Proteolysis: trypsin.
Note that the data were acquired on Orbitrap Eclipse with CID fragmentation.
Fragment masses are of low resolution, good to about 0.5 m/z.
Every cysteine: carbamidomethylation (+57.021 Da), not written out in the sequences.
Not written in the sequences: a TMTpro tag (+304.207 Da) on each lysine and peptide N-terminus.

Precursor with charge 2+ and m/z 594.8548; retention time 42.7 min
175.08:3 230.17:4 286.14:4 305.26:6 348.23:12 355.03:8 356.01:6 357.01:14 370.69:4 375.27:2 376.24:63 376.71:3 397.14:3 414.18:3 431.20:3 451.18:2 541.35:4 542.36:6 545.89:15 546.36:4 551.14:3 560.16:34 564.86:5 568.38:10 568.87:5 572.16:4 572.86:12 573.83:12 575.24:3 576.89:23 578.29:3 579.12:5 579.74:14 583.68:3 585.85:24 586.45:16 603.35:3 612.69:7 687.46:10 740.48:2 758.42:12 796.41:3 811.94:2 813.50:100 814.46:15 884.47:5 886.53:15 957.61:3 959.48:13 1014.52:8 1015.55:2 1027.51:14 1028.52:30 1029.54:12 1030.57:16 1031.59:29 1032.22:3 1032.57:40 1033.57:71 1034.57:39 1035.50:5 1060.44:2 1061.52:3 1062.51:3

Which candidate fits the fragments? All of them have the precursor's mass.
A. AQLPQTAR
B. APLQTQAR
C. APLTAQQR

Result: C, APLTAQQR.

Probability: 0.99
Fragment ions: 175.08 = y(1) | 286.14 = y(2)-NH3 | 348.23 = a(1) | 376.24 = b(1) | 414.18 = y(3)-NH3 | 431.20 = y(3) | 568.38 = b(3)-H2O | 585.85 = prec-H2O^2 | 603.35 = y(5) | 687.46 = b(4) | 740.48 = b(5)-H2O | 758.42 = b(5) | 796.41 = y(7)-NH3 | 813.50 = y(7) | 814.46 = y(7) M+1 | 886.53 = b(6) | 1014.52 = b(7) | 1015.55 = b(7) M+1